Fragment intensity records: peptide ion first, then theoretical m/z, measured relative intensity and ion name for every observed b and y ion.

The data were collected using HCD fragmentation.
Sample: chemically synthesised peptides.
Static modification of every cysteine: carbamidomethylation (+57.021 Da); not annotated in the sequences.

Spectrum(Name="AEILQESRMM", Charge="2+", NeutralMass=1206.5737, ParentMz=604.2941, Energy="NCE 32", mz_values=np.array([150.058, 201.087, 281.099, 314.171, 327.141, 391.170, 427.255, 437.200, 447.712, 524.232, 555.314, 653.275, 781.333, 894.417, 927.489, 1007.501, 1136.544]), intensity_values=np.array([44, 87, 5, 47, 1, 2, 4, 6, 3, 42, 1, 58, 100, 83, 7, 24, 1]), ann=["y1", "b2", "y2", "b3", "y5^2+", "y6^2+", "b4", "y3", "y7^2+", "y4", "b5", "y5", "y6", "y7", "b8", "y8", "y9"])

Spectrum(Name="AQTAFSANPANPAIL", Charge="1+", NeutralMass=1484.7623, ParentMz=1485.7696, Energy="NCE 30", mz_values=np.array([200.103, 245.186, 301.151, 372.188, 413.276, 519.256, 527.319, 606.288, 677.325, 695.409, 791.368, 888.421, 959.458, 1073.501]), intensity_values=np.array([14, 14, 19, 17, 96, 43, 13, 20, 25, 100, 54, 19, 39, 31]), ann=["b2", "y2", "b3", "b4", "y4", "b5", "y5", "b6", "b7", "y7", "b8", "b9", "b10", "b11"])

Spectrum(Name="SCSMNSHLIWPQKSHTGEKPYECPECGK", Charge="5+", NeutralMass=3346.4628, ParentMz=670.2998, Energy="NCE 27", mz_values=np.array([147.113, 204.134, 248.070, 335.102, 364.165, 375.649, 402.642, 459.184, 564.577, 570.228, 590.260, 593.587, 608.766, 632.294, 636.286, 657.292, 711.323, 773.349, 777.832, 785.369, 811.044, 846.361, 848.739, 879.333, 889.877, 961.450, 1030.444, 1042.397, 1066.480, 1139.450]), intensity_values=np.array([8, 6, 100, 10, 13, 3, 10, 7, 5, 19, 27, 8, 4, 3, 8, 9, 79, 34, 16, 7, 16, 10, 10, 8, 16, 6, 6, 5, 13, 16]), ann=["y1", "y2", "b2", "b3", "y3", "y6^2+", "b7^2+", "b8^2+", "y14^3+", "y9^2+", "y5", "y15^3+", "b10^2+", "b16^3+", "y16^3+", "b11^2+", "y18^3+", "y19^3+", "y13^2+", "b13^2+", "y20^3+", "y14^2+", "y21^3+", "y7", "y15^2+", "y24^3+", "b9", "y8", "y18^2+", "y9"])

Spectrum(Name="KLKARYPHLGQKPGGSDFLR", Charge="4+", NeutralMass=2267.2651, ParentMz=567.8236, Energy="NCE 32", mz_values=np.array([175.119, 242.186, 288.203, 299.213, 370.281, 380.745, 424.717, 429.271, 435.271, 474.289, 488.764, 497.801, 503.604, 506.640, 544.655, 550.298, 554.343, 581.304, 582.854, 609.992, 612.008, 633.671, 637.330, 637.846, 646.883, 661.030, 676.369, 694.352, 706.376, 710.930, 714.064, 751.373, 754.902, 760.483, 848.426, 976.521, 1161.601]), intensity_values=np.array([30, 13, 4, 2, 1, 2, 100, 2, 26, 9, 10, 25, 3, 11, 2, 7, 17, 16, 16, 5, 8, 23, 6, 21, 49, 5, 96, 13, 8, 31, 65, 39, 3, 3, 75, 2, 2]), ann=["y1", "b2", "y2", "b5^2+", "b3", "b6^2+", "y8^2+", "b7^2+", "y3", "b12^3+", "y9^2+", "b8^2+", "y14^3+", "b13^3+", "b15^3+", "y4", "b9^2+", "y11^2+", "b10^2+", "y16^3+", "b17^3+", "y17^3+", "y5", "y12^2+", "b11^2+", "b18^3+", "y18^3+", "y6", "y13^2+", "b12^2+", "y19^3+", "y7", "y14^2+", "b6", "y8", "y9", "y11"])

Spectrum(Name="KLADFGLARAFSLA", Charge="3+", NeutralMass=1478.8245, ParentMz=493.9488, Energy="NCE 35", mz_values=np.array([203.139, 242.186, 290.171, 313.223, 316.674, 428.250, 486.785, 522.303, 575.319, 595.838, 632.340, 639.354, 664.378, 695.896, 735.415, 745.424, 816.461, 848.499, 905.520, 972.562, 1277.700]), intensity_values=np.array([14, 9, 1, 6, 1, 19, 7, 15, 7, 31, 14, 100, 4, 15, 8, 3, 3, 1, 1, 1, 2]), ann=["y2", "b2", "y3", "b3", "b6^2+", "b4", "b9^2+", "b10^2+", "b5", "b11^2+", "b6", "b12^2+", "y6", "b13^2+", "y7", "b7", "b8", "y8", "y9", "b9", "b12"])

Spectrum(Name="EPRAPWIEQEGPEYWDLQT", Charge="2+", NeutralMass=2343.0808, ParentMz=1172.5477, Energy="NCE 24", mz_values=np.array([227.103, 248.124, 361.208, 383.204, 454.241, 476.235, 662.314, 737.373, 825.378, 841.894, 850.457, 934.934, 979.500, 992.447, 1048.989, 1051.473, 1107.558, 1108.026, 1108.495, 1113.019, 1236.601, 1237.537, 1293.622, 1365.596, 1494.638, 1519.718, 1682.781, 1868.860, 1890.854, 1983.887]), intensity_values=np.array([3, 48, 15, 8, 17, 14, 30, 15, 12, 11, 36, 21, 19, 32, 63, 22, 20, 6, 32, 100, 37, 19, 22, 14, 11, 17, 24, 9, 5, 8]), ann=["b2", "y2", "y3", "b3", "b4", "y4", "y5", "b6", "y6", "b14^2+", "b7", "b15^2+", "b8", "b16^2+", "b17^2+", "y8", "b9", "y18^2+", "y9", "b18^2+", "b10", "y10", "b11", "y11", "y12", "b13", "b14", "b15", "y15", "b16"])